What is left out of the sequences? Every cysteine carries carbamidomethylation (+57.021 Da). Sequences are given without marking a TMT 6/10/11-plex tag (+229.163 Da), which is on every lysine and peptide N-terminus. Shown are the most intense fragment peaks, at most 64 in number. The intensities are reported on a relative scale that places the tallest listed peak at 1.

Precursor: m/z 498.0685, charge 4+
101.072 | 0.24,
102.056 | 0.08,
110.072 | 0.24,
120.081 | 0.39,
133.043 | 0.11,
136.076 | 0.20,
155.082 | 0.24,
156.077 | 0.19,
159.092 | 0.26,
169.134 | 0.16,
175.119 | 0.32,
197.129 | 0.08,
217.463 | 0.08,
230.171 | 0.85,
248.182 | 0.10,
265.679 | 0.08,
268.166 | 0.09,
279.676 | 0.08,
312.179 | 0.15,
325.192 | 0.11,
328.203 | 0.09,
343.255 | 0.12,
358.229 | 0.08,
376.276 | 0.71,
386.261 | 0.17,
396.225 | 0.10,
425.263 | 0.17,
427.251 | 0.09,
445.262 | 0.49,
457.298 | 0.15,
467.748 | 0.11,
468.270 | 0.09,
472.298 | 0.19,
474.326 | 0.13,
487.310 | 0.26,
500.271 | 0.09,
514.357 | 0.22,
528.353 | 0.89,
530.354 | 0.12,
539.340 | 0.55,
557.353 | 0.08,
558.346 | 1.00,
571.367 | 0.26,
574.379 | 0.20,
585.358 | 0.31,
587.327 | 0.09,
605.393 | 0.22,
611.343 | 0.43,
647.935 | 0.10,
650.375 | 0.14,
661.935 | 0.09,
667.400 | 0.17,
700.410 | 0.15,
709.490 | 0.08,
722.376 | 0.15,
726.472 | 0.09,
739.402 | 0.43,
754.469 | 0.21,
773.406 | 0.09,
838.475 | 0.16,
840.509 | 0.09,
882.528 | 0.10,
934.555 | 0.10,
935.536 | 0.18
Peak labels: 376.276 y1; 539.340 y2; 667.400 y3; 934.555 y6; 343.255 b1; 457.298 b2; 585.358 b3; 528.353 b5(2+); 605.393 b7(2+); 661.935 b8(2+); 650.375 y3-NH3; 268.166 internal-PGL; 396.225 internal-PGLQ; 101.072 immonium Q; 136.076 immonium Y; 230.171 cleaved tag
Best match: LNQLKPGLQYK
P(correct): 99%
Molecular formula: C84[13C]12H160N19[15N]3O22 | Monoisotopic mass: 1988.2391 Da | Error: +2.9 ppm | Backbone bonds with an ion: 8 of 10 | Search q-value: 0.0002 | Taxon: Rattus norvegicus | Measured neutral mass: 1988.245 Da | Order taken from the database: L4-K5, P6-G7

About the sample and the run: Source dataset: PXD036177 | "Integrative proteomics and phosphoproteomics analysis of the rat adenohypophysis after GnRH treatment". The sample originates from Rattus norvegicus. Experimental condition: material: adenohypophysis; multiplexed conditions: negative control and GnRH (gonadorelin) treated. Cleaved with trypsin. For these measurements the instrument was Q Exactive HF and fragmentation was done by HCD.